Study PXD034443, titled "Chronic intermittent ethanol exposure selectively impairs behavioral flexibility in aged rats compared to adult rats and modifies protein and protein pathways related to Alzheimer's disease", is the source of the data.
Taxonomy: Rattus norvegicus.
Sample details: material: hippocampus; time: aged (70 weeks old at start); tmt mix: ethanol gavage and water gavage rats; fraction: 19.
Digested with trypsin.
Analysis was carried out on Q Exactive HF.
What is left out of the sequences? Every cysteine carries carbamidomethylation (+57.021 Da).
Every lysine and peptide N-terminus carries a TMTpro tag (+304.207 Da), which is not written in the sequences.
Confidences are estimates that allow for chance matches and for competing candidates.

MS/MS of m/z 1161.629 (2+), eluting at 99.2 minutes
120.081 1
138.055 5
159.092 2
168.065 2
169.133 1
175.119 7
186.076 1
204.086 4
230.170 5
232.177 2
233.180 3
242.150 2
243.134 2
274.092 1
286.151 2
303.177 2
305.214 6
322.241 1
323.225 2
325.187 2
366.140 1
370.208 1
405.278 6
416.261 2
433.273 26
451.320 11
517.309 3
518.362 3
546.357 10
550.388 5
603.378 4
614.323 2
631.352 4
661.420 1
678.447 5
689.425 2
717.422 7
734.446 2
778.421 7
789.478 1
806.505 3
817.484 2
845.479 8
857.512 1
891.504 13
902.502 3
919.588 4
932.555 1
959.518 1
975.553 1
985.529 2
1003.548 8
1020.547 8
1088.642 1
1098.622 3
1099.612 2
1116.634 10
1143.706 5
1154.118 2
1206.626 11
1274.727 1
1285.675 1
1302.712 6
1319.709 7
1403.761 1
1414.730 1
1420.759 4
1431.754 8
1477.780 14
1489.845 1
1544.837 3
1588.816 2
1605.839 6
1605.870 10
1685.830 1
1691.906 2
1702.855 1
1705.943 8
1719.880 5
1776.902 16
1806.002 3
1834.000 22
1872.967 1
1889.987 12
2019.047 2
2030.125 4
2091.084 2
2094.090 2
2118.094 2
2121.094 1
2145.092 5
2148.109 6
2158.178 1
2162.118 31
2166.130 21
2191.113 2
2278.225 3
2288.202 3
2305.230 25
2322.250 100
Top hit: QLGNQGTLWELFNTLQR
How sure: near certain
Mods: only the fixed ones | Molecular formula: C98[13C]7H165N27[15N]2O30 | Calculated mass: 2321.2453 Da | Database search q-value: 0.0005 | Source protein: Mitochondrial antiviral-signaling protein (Mavs, Q66HG9) | Position in protein: 48-64 | Protein's organism: Rattus norvegicus | Order not fixed by the main ion series: none
Ion assignments:
parent 2322.25
b1 433.27
y15 1776.90
y12 1477.78
y7 891.50
y16 1889.99
y9 1206.63
b2 546.36
b8 1116.63
y8 1020.55
b7 1003.55
b10 1431.75
b5 845.48
y10 1319.71
y6 778.42
b4 717.42
y1 175.12
a1 405.28
whole tag 305.21
b9 1302.71
y13 1605.84
y14 1719.88
b3 603.38
y5 631.35
y11 1420.76
b11 1544.84
a2 518.36
y4 517.31
b8-18 1098.62
b6 902.50
y13-17 1588.82
a5 817.48
y2-17 286.15
b7-18 985.53
b8-17 1099.61
int. LQ 242.15
y3 416.26
a4 689.43
imm(W) 159.09
b12 1691.91
y2 303.18
y5-17 614.32
int. EL 243.13
a8 1088.64
b10-17 1414.73
y14-17 1702.86
a10 1403.76
b9-17 1285.68
a7 975.55
imm(F) 120.08
y16-17 1872.97